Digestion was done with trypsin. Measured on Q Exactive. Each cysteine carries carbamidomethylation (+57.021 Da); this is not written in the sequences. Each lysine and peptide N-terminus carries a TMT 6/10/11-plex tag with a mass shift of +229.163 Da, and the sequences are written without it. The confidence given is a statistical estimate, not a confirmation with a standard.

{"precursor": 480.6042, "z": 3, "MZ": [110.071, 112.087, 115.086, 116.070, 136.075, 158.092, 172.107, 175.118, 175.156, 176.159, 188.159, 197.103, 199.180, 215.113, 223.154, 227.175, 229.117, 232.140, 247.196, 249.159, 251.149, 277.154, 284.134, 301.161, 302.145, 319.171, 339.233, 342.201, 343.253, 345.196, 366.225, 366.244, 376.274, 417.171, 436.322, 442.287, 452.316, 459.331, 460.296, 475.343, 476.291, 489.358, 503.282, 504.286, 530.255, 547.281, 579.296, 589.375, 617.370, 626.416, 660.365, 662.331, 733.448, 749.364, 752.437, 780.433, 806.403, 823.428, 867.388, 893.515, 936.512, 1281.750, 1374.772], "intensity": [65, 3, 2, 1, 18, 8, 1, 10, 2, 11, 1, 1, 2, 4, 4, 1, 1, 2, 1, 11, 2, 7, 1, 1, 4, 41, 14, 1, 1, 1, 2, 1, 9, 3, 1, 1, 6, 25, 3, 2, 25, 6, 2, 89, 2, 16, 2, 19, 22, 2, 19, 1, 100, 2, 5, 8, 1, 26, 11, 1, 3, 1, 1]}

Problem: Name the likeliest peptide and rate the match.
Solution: HHIYLLDSGR (prob. 99%)

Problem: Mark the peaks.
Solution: 175.118 -> y1, 232.140 -> y2, 319.171 -> y3, 547.281 -> y5, 660.365 -> y6, 823.428 -> y7, 936.512 -> y8, 504.286 -> b2, 617.370 -> b3, 780.433 -> b4, 893.515 -> b5, 158.092 -> y1-NH3, 215.113 -> y2-NH3, 301.161 -> y3-H2O, 302.145 -> y3-NH3, 417.171 -> y4-NH3, 530.255 -> y5-NH3, 806.403 -> y7-NH3, 339.233 -> a1, 476.291 -> a2, 589.375 -> a3, 752.437 -> a4, 199.180 -> internal LL-CO, 223.154 -> internal HI-CO, 227.175 -> internal LL, 229.117 -> internal LD, 249.159 -> internal IY-CO, 251.149 -> internal HI, 277.154 -> internal IY, 342.201 -> internal LLD, 110.071 -> imm H, 112.087 -> imm R-NH3, 136.075 -> imm Y

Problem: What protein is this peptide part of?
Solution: Aspartate aminotransferase (NEMVEDRAFT_v1g246662, A7SPW2), residues 376 to 385.

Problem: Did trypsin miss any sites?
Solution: It has none.

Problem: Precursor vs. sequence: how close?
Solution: Referenced to the computed m/z of 480.6034, the error is +1.7 ppm.

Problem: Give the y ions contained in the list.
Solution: y1, y2, y3, y5, y6, y7 and y8.